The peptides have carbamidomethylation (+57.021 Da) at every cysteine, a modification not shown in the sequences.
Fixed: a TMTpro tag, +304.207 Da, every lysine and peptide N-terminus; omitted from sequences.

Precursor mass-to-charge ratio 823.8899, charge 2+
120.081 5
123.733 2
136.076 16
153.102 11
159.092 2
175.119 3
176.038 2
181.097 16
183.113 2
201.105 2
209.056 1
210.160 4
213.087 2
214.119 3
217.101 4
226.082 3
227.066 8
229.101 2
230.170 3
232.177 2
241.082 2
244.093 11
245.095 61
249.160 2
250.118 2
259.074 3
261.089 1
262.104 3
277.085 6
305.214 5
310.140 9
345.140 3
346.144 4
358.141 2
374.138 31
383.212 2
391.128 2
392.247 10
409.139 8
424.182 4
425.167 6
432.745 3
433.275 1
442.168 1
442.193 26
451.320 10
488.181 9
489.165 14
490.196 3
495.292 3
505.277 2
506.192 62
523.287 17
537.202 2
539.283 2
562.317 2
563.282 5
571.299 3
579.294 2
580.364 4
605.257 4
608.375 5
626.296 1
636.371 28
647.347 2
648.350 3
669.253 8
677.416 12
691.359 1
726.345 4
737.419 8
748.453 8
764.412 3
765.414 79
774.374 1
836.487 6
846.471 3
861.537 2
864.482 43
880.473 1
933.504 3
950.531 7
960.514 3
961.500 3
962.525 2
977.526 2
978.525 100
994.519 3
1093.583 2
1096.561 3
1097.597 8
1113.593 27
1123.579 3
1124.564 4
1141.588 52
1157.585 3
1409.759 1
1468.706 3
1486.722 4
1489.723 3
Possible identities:
#1 SMLEVNYPM(+15.99)EN - confident, 99%
Modifications: oxidation on M9; Matched intensity: 76%; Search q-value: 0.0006; Termini: one end was not made by the enzyme; Residues the ladder does not order: E10-N11
Fragment ions: b6 = 978.525, b4 = 765.414, y4 = 506.192, internal PM(+15.99) = 245.095, b7 = 1141.588, b5 = 864.482, internal PM(+15.99)E = 374.138, b3 = 636.371, a7 = 1113.593, y4-CH4SO = 442.193, b2 = 523.287, Imm-Y = 136.076, y4-NH3 = 489.165, y2-H2O = 244.093, b1 = 392.247, y4-H2O = 488.181, a4 = 737.419, y3 = 409.139, y5 = 669.253, a6 = 950.531, a5 = 836.487, internal M(+15.99)E = 277.085, cleaved tag = 305.214, a3 = 608.375, internal PM(+15.99)-CO = 217.101, b7-NH3 = 1124.564, y5-CH4SO = 605.257, a2 = 495.292, y2 = 262.104, b6-NH3 = 961.500, internal VN = 214.119, b7-H2O = 1123.579, b6-H2O = 960.514, y3-CH4SO = 345.140, b5-H2O = 846.471, internal M(+15.99)E-H2O = 259.074, y3-H2O = 391.128, b2-H2O = 505.277, internal YPM(+15.99)E = 537.202

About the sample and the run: Sample source (organism): Mus musculus. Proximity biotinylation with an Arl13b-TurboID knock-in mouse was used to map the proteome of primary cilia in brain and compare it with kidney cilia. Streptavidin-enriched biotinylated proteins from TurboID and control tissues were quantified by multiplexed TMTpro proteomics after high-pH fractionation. Experimental condition: extract: streptavidin-enriched biotinylated proteins; fraction: fraction 4. Digestion protease: trypsin. Fragmentation was done with HCD.